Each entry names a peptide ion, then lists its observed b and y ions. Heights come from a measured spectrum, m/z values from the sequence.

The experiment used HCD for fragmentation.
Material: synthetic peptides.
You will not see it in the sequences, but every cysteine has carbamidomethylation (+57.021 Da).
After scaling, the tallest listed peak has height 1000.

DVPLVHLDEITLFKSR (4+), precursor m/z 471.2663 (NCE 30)
175.119=43 <y1>
215.103=372 <b2>
251.154=105 <y6+++>
262.151=186 <y2>
269.161=156 <y4++>
325.703=50 <y5++>
376.227=196 <y6++>
390.246=405 <y3>
432.769=102 <y7++>
453.586=340 <y11+++>
486.609=242 <y12+++>
497.290=111 <y8++>
524.303=222 <y13+++>
524.308=222 <b5>
537.314=886 <y4>
554.803=206 <y9++>
556.654=1000 <y14+++>
566.306=32 <b10++>
611.346=281 <y10++>
650.398=451 <y5>
679.875=796 <y11++>
729.409=378 <y12++>
751.446=551 <y6>
785.951=155 <y13++>
864.530=48 <y7>
993.573=41 <y8>
1108.600=173 <y9>
1221.684=106 <y10>

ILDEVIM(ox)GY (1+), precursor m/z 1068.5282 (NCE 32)
182.081=18 <y1>
227.175=253 <b2>
239.103=38 <y2>
342.202=648 <b3>
386.138=717 <y3>
471.245=1000 <b4>
499.222=421 <y4>
570.313=969 <b5>
598.291=46 <y5>
683.397=153 <b6>
727.333=14 <y6>
830.433=30 <b7>
887.454=17 <b8>

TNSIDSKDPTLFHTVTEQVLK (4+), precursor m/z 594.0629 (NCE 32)
147.113=613 <y1>
216.098=816 <b2>
244.166=75 <y4++>
260.197=333 <y2>
303.130=200 <b3>
359.265=67 <y3>
459.269=120 <y8++>
487.324=126 <y4>
504.952=95 <y13+++>
527.798=314 <y9++>
585.993=99 <y15+++>
601.332=224 <y10++>
615.004=296 <y16+++>
653.346=699 <y17+++>
657.874=174 <y11++>
660.328=249 <b12++>
691.041=216 <y18+++>
708.398=252 <y12++>
717.414=445 <y6>
720.051=1000 <y19+++>
756.925=933 <y13++>
758.065=242 <y20+++>
814.438=492 <y14++>
816.483=336 <y7>
861.395=113 <b8>
917.530=382 <y8>
922.002=146 <y16++>
979.515=207 <y17++>
1054.589=151 <y9>
1201.658=132 <y10>

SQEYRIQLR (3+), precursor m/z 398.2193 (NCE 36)
175.119=697 <y1>
216.098=181 <b2>
288.203=251 <y2>
343.227=186 <y5++>
416.262=518 <y3>
424.759=1000 <y6++>
489.280=657 <y7++>
529.346=630 <y4>
553.309=157 <y8++>

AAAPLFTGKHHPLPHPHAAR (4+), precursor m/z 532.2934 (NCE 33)
143.081=885 <b2>
175.119=147 <y1>
214.119=225 <b3>
227.630=146 <y4++>
276.156=727 <y5++>
317.193=162 <y3>
344.686=42 <y6++>
378.209=92 <y10+++>
393.212=751 <y7++>
423.895=41 <y11+++>
454.252=157 <y4>
485.601=48 <y13+++>
498.280=470 <y9++>
519.283=304 <y14+++>
551.305=1000 <y5>
566.307=31 <b11++>
566.810=215 <y10++>
568.306=948 <y15+++>
606.001=521 <y16+++>
635.339=168 <y11++>
638.352=716 <y17+++>
662.031=120 <y18+++>
688.364=97 <y6>
727.897=199 <y13++>
778.421=390 <y14++>
785.417=875 <y7>
851.956=403 <y15++>
898.501=35 <y8>
908.497=190 <y16++>
995.553=470 <y9>
1132.612=43 <y10>